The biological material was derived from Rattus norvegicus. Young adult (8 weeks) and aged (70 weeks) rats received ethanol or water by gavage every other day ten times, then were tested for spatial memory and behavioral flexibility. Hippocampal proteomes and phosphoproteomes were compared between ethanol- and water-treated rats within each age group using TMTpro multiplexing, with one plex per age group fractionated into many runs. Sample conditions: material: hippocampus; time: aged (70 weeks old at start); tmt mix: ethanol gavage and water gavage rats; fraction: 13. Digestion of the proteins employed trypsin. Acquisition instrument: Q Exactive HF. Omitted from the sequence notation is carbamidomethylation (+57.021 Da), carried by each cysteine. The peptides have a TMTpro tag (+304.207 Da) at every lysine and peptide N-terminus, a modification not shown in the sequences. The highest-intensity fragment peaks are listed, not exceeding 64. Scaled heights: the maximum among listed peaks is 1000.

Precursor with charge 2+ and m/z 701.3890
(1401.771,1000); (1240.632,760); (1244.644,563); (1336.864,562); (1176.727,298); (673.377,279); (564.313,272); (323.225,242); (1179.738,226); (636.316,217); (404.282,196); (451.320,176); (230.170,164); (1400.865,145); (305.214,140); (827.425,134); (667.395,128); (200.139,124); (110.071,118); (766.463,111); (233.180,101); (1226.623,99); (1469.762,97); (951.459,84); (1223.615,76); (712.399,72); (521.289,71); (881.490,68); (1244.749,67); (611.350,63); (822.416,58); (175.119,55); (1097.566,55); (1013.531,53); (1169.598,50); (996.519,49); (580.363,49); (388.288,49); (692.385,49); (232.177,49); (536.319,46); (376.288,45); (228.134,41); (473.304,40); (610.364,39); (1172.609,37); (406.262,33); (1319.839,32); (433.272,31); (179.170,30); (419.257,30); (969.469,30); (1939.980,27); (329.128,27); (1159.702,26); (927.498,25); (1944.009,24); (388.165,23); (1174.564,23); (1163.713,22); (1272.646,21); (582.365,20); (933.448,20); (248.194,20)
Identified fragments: 451.320 = y(1), 580.363 = y(2), 667.395 = y(3), 766.463 = y(4), 881.490 = y(5), 996.519 = y(6), 406.262 = b(1), 521.289 = b(2), 636.316 = b(3), 822.416 = b(5), 951.459 = b(6), 933.448 = b(6)-H2O, 692.385 = prec-H2O^2, 1401.771 = prec, 305.214 = intact tag
Top candidate: TDDVSEK
Estimated confidence: good, 90%
Modifications: only the fixed ones | Calculated mass: 1400.7644 Da